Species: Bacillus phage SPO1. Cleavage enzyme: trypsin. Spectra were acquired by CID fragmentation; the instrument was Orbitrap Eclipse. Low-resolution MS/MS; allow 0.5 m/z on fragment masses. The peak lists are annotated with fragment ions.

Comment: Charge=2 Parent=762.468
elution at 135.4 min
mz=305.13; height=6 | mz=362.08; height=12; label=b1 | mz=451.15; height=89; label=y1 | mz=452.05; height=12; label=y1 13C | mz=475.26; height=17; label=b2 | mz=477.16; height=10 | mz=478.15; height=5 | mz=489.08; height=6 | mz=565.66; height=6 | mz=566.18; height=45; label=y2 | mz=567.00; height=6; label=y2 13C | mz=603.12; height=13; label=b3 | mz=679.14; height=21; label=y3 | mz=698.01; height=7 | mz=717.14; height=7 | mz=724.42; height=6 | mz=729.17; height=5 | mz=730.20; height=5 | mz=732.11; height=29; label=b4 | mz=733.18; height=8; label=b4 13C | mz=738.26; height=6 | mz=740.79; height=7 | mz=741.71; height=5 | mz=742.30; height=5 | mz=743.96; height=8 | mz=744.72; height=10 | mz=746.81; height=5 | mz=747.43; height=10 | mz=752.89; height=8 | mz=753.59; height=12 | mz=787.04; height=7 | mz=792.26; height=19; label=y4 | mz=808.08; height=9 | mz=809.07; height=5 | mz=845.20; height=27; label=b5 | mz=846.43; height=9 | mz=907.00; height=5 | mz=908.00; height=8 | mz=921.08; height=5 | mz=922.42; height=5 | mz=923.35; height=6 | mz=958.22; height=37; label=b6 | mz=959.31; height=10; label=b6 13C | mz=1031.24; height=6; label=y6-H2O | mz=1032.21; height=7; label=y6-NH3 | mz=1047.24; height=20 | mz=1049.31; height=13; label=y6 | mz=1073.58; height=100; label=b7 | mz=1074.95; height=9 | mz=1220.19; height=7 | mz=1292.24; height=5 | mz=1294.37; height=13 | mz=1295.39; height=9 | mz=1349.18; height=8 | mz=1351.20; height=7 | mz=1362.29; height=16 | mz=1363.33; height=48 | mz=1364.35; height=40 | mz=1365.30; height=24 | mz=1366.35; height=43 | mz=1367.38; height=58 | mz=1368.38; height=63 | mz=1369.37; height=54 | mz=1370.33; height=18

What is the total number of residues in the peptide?
The peptide has 8 residues.

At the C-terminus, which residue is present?
Lysine (K)

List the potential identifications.
1) [TMTpro]-GIQELIDK[TMTpro] (near certain, 99%)

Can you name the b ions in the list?
b1, b2, b3, b4, b5, b6 and b7.

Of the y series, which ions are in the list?
y1, y2, y3, y4 and y6.